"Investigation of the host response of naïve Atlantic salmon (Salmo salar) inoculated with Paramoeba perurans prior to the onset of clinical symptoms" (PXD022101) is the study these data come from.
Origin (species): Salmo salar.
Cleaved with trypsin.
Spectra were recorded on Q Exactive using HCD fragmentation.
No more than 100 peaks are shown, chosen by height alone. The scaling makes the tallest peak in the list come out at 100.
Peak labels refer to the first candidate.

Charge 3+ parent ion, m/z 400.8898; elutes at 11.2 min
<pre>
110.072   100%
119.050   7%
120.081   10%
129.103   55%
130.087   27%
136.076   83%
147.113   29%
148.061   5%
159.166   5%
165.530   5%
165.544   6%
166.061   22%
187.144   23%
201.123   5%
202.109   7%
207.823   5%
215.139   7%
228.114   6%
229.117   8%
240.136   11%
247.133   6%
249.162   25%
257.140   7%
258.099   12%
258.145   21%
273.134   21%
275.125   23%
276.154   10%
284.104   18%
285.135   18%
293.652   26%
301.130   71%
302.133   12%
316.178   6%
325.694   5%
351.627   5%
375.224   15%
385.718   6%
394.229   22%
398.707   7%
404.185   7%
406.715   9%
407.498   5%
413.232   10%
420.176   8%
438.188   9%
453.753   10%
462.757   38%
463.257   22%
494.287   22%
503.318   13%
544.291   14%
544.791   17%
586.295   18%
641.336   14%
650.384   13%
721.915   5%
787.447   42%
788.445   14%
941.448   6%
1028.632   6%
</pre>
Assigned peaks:
110.072	immonium H
136.076	immonium Y
301.130	YH internal
129.103	y1-H2O
787.447	y6
462.757	y7++
147.113	y1
130.087	y1-NH3
249.162	a2
275.125	HH internal
394.229	y6++
463.257	y7++ M+1
258.145	y2-H2O
273.134	YH-CO internal
285.135	HF internal
544.791	y8++ M+1
375.224	y3
544.291	y8++
788.445	y6 M+1
650.384	y5
503.318	y4
302.133	YH internal M+1
120.081	immonium F
276.154	y2
453.753	y7-H2O++
413.232	HFK internal
438.188	YHH internal
229.117	VE internal
257.140	HF-CO internal
247.133	HH-CO internal
385.718	y6-NH3++
201.123	VE-CO internal
325.694	y5++
Best hit: IYHHFKVEK, probability 0.99
Molecular formula: C58H85N15O13; Monoisotopic mass: 1199.6451 Da; Error: +2.0 ppm; Share of listed intensity explained: 73%; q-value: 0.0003; Organism: Salmo salar